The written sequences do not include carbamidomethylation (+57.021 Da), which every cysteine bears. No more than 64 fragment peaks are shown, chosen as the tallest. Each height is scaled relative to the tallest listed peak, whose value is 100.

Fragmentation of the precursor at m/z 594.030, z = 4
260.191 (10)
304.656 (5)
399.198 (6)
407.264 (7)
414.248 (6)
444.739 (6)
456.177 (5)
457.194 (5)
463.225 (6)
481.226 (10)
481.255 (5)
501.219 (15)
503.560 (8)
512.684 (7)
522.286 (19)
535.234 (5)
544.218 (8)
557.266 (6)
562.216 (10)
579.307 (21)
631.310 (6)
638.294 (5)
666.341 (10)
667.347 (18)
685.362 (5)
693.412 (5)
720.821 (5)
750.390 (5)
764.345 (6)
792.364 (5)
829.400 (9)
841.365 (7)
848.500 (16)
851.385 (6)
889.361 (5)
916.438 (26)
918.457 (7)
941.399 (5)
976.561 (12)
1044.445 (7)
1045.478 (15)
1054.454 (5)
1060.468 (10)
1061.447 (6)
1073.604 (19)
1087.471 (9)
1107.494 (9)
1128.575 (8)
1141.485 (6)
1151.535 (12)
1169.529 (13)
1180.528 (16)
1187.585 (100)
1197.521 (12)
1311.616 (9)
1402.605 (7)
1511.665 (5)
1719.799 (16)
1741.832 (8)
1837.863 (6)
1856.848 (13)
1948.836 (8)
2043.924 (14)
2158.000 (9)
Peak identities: y(3) at 407.264 | y(4) at 522.286 | y(5) at 579.307 | y(6) at 666.341 | b(13)-NH3++ at 720.821 | b(14)-NH3++ at 764.345 | y(7) at 829.400 | y(15)-H2O++ at 851.385 | y(8) at 916.438 | y(9) at 1045.478 | b(10)-H2O at 1060.468 | b(10)-NH3 at 1061.447 | b(11)-H2O at 1197.521 | b(12)-NH3 at 1311.616 | y(15) at 1719.799 | y(16) at 1856.848 | b(18)-H2O at 1948.836 | y(19) at 2158.000
First choice: QSISTHSSYSHLESYSGN(+0.98)FLK
Estimated probability: 0.98
Chemical formula: C104H153N27O37 | Matched intensity: 31% | Backbone bonds with an ion: 10 of 20 | From protein: Collagen alpha-5(VI) chain (Col6a5, A6H584) | Residues: 423-443 | Protein's organism: Mus musculus

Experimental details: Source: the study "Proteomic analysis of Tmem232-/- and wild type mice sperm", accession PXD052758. The sample was prepared from Mus musculus. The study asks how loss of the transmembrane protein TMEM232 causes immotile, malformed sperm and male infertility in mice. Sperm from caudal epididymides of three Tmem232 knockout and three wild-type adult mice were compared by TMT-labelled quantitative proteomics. Conditions of this sample: material: sperm from caudal epididymis; time: 8 weeks old; multiplexed genotypes: Tmem232 knockout and wild type. Digested with trypsin. The instrument in this experiment was timsTOF Pro. These are deconvoluted peaks, so an ion of higher charge, the precursor included, can appear at its 1+ m/z.